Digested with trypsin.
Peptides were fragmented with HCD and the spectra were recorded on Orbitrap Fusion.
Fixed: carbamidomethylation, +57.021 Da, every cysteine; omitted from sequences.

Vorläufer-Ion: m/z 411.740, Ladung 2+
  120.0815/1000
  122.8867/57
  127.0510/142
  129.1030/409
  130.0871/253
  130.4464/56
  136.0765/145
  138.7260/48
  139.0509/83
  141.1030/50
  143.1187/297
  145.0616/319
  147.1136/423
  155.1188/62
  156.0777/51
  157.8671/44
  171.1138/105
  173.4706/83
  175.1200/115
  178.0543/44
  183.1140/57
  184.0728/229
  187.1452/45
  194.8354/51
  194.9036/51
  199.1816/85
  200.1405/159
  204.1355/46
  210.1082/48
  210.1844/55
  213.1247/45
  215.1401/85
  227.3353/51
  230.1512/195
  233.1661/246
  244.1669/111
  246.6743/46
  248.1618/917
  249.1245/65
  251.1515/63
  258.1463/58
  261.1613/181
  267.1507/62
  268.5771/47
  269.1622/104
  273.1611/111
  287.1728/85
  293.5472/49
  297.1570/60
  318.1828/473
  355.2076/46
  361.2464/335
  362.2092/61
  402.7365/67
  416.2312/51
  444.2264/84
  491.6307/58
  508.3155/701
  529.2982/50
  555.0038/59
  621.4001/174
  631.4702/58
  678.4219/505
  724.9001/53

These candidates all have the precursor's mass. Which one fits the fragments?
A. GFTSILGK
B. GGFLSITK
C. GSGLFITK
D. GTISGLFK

The peptide is GSGLFITK (C). Matches among the b and y ions: 2 for A, 3 for B, 7 for C and 2 for D.

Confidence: 0.99
Peak identities: 120.0815 (imm. F), 127.0510 (b2-H2O), 129.1030 (y1-H2O), 130.0871 (y1-NH3), 143.1187 (internal GL-CO), 145.0616 (b2), 147.1136 (y1), 171.1138 (internal GL), 184.0728 (b3-H2O), 187.1452 (internal IT-CO), 215.1401 (internal IT), 230.1512 (y2-H2O), 233.1661 (internal LF-CO), 248.1618 (y2), 258.1463 (internal SGL), 261.1613 (internal LF), 297.1570 (b4-H2O), 318.1828 (internal GLF), 361.2464 (y3), 362.2092 (internal FIT), 402.7365 (precursor-H2O++), 444.2264 (b5-H2O), 508.3155 (y4), 621.4001 (y5), 678.4219 (y6)